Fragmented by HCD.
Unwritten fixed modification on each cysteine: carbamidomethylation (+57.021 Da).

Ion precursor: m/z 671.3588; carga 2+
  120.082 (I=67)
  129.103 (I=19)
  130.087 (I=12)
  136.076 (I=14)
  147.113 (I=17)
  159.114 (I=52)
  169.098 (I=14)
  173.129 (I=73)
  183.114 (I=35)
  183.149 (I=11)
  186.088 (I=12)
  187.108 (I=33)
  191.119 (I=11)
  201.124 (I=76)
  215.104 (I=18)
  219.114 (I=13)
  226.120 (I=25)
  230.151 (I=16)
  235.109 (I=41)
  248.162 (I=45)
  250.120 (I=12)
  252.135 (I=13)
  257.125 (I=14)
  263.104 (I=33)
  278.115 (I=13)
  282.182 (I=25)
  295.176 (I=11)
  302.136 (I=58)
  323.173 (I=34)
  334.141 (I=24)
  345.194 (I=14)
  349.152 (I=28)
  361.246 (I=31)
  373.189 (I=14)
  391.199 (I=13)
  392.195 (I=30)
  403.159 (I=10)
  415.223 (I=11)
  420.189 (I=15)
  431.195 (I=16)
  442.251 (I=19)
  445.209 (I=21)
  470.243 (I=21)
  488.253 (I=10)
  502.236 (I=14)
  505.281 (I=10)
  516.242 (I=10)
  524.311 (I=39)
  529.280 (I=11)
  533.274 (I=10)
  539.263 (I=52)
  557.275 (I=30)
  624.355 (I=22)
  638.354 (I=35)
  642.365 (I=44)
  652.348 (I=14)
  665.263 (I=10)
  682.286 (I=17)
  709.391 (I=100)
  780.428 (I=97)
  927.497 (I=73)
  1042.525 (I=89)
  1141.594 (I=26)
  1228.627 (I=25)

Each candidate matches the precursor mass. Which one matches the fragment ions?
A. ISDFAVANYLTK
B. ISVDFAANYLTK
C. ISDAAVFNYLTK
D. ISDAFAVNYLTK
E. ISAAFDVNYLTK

B.

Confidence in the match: 99%
Assigned peaks:
147.113,y1
248.162,y2
361.246,y3
524.311,y4
638.354,y5
709.391,y6
780.428,y7
927.497,y8
1042.525,y9
1141.594,y10
1228.627,y11
201.124,b2
415.223,b4
129.103,y1-H2O
130.087,y1-NH3
230.151,y2-H2O
183.114,b2-H2O
282.182,b3-H2O
173.129,a2
159.114,internal-SV-CO
169.098,internal-SV-H2O
186.088,internal-AN
187.108,internal-SV
191.119,internal-FA-CO
215.104,internal-VD
219.114,internal-FA
235.109,internal-DF-CO
250.120,internal-NY-CO
257.125,internal-AAN
263.104,internal-DF
278.115,internal-NY
302.136,internal-SVD
334.141,internal-DFA
349.152,internal-ANY
391.199,internal-NYL
420.189,internal-AANY
120.082,Imm-F
136.076,Imm-Y